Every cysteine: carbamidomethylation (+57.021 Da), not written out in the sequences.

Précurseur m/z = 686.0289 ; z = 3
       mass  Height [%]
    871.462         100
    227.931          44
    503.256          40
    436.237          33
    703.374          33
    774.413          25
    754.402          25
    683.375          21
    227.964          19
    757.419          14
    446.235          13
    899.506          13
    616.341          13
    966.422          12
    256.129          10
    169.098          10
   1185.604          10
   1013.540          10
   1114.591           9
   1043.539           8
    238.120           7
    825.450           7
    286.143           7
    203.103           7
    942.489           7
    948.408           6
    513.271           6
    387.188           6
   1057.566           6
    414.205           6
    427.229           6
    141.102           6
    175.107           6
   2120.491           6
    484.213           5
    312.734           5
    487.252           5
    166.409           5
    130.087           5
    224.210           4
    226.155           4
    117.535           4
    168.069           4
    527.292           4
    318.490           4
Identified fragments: 446.235 = y4; 503.256 = y5; 616.341 = y6; 703.374 = y7; 774.413 = y8; 871.462 = y9; 436.237 = y9(2+); 942.489 = y10; 1013.540 = y11; 203.103 = b2; 1043.539 = b11; 1114.591 = b12; 1185.604 = b13; 427.229 = y9-H2O(2+); 414.205 = b5-H2O; 513.271 = b11-H2O(2+); 175.107 = a2; 141.102 = int AP-CO; 169.098 = int AP; 226.155 = int PK; 238.120 = int PAS-H2O; 256.129 = int PAS; 387.188 = int VESA
What it could be:
1) TTSAAPKVESAAAPASLGPSSR: 90%
Modified residues: none; Calculated mass: 2055.0596 Da; Precursor mass error: +2.5 ppm; Matched intensity: 62%; Bonds covered: 9 of 21; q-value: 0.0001; Precursor neutral mass: 2055.065 Da

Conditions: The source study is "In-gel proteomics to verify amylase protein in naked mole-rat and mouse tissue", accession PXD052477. Organisms in this study: Mus musculus and Heterocephalus glaber. Conditions of this sample: extract: in-gel tryptic digest. Digestion was done with trypsin. Fragmentation was carried out by HCD, with Orbitrap Exploris 480 as the instrument.